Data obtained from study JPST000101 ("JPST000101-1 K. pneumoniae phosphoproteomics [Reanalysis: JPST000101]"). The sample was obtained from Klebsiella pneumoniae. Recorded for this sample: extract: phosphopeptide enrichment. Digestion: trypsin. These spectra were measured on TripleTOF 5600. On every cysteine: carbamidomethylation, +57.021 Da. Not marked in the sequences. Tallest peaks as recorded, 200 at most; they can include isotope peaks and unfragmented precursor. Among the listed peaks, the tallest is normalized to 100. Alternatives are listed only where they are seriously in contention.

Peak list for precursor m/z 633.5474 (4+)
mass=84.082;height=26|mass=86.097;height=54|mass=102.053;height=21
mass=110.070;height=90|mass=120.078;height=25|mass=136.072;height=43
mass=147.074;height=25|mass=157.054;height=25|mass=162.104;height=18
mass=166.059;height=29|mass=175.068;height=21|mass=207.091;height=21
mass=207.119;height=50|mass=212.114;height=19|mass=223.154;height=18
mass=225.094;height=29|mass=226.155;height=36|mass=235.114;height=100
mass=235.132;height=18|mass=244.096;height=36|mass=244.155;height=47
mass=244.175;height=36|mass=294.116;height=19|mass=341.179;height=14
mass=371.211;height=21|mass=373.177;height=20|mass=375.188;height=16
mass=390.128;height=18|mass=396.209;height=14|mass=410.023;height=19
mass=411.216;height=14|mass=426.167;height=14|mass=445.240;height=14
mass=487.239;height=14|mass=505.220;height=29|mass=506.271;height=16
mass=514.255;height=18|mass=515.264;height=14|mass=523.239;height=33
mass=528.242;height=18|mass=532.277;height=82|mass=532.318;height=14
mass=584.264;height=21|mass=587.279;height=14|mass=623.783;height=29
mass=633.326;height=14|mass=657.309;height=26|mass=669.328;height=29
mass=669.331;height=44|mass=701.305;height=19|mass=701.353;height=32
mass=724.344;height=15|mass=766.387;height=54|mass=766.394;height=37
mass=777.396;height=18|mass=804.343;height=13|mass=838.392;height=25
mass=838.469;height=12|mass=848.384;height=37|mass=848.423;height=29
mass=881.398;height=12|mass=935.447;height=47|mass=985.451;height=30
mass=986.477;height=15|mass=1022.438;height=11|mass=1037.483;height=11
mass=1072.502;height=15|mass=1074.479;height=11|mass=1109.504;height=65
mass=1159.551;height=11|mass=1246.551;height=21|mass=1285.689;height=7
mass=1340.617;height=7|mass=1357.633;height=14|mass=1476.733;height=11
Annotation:
445.240	y4
532.277	y5 +S
669.331	y6 +H
766.387	y7 +P
881.398	y8 +D
175.068	b2 +SS
1109.504	b10
1246.551	b11 +H
623.783	b11^2
226.155	y2-18
341.179	y3-17
514.255	y5-18
375.188	y7-17^2
244.096	b3-18
147.074	a2
84.082	imm(K-17)
86.097	imm(L/I)
110.070	imm(H)
120.078	imm(F)
Peptide call: SSSFNTDRVDHIYQDPHSSNPK [probable, 90%]
PTMs: none
Error: +5.2 ppm
Explained intensity: 35%
Cleavages seen: 8 of 21
From protein: GDP-mannose 4,6-dehydratase (gmd, Q5KQY5)
Location: 47-68
Neutral mass: 2530.160 Da
Order taken from the database: S3-D10, I12-Q14, S19-K22